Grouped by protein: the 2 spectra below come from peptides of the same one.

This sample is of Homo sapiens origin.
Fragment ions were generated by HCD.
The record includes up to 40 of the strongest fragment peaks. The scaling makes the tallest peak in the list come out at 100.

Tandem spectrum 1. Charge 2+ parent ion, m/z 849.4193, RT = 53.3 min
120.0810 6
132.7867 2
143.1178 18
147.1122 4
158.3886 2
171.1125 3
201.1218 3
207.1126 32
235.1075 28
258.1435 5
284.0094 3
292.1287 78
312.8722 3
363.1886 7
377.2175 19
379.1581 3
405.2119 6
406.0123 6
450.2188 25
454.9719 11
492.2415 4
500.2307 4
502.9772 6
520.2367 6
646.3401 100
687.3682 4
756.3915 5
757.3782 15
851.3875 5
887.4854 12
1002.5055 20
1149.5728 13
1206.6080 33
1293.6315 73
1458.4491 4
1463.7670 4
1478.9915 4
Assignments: 120.0810 -> imm F, 143.1178 -> int(GI-CO), 147.1122 -> y1, 171.1125 -> int(GI), 201.1218 -> int(IS), 207.1126 -> a2, 235.1075 -> b2, 258.1435 -> y2-H2O, 292.1287 -> b3, 363.1886 -> y3, 377.2175 -> a4, 405.2119 -> b4, 450.2188 -> y4, 492.2415 -> b5, 500.2307 -> int(PVSSE), 646.3401 -> y6, 756.3915 -> y7-H2O, 757.3782 -> y7-NH3, 887.4854 -> y8, 1002.5055 -> y9, 1149.5728 -> b11, 1206.6080 -> y11, 1293.6315 -> y12
Leading candidate: SFGISGFDLQPVSSEK
Conf.: very high

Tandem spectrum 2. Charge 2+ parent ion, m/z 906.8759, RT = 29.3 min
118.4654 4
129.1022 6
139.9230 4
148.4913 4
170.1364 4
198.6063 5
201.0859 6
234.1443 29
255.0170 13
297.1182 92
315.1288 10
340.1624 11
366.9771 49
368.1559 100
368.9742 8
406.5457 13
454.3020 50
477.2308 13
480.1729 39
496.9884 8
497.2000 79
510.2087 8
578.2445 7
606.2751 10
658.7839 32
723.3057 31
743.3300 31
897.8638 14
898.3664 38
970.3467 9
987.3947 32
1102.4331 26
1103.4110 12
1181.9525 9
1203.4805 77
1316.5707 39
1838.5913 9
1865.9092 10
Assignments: 129.1022 -> y1-H2O, 201.0859 -> int(AE), 234.1443 -> y2, 297.1182 -> b3, 315.1288 -> int(NAE), 340.1624 -> a4, 368.1559 -> b4, 477.2308 -> y4, 480.1729 -> b5-NH3, 497.2000 -> b5, 606.2751 -> y5, 658.7839 -> y11^2, 723.3057 -> y12^2, 743.3300 -> y6, 897.8638 -> prec-H2O^2, 898.3664 -> prec-NH3^2, 987.3947 -> y8, 1102.4331 -> y9, 1203.4805 -> y10, 1316.5707 -> y11
Leading candidate: (-17.03)-QANAELTDDEHENESK
Conf.: very high

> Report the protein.
Centrosomal protein of 162 kDa (CEP162, Q5TB80).

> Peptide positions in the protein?
QANAELTDDEHENESK (170-185), SFGISGFDLQPVSSEK (358-373).

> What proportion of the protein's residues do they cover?
They cover 32 of 1403 residues (2%).